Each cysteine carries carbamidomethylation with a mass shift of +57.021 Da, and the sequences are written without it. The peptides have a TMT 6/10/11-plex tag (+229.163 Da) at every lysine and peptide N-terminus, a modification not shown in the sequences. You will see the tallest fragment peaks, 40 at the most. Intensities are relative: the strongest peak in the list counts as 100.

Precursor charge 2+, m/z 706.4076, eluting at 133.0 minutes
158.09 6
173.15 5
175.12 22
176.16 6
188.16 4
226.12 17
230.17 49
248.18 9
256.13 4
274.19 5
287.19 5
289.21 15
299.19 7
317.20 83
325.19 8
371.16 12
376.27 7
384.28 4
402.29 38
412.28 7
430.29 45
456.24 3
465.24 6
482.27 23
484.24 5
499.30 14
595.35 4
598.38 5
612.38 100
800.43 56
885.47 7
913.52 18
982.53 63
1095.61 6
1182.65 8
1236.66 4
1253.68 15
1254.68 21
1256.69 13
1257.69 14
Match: SIPASDLPQVR (firm, 99%)
Chemical formula: C59[13C]4H107N16[15N]O19
Protein: Unconventional myosin-Id (MYO1D, O94832)
Residues: 791-801
Species: Homo sapiens
Precursor neutral mass: 1410.801 Da
Labelled peaks: 175.12 = y1+, 274.19 = y2+, 499.30 = y4+, 612.38 = y5+, 885.47 = y8+, 982.53 = y9+, 1095.61 = y10+, 317.20 = b1+, 430.29 = b2+, 598.38 = b4+, 800.43 = b6+, 913.52 = b7+, 158.09 = y1-NH3+, 482.27 = y4-NH3+, 595.35 = y5-NH3+, 412.28 = b2-H2O+, 289.21 = a1+, 402.29 = a2+, 226.12 = internal-PQ, 256.13 = internal-PAS, 325.19 = internal-PQV, 371.16 = internal-PASD, 484.24 = internal-PASDL, 230.17 = tag ion

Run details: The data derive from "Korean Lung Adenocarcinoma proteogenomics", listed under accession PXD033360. The sample was sourced from Homo sapiens. Digestion was done with trypsin. Note that the data were acquired on Q Exactive with HCD fragmentation.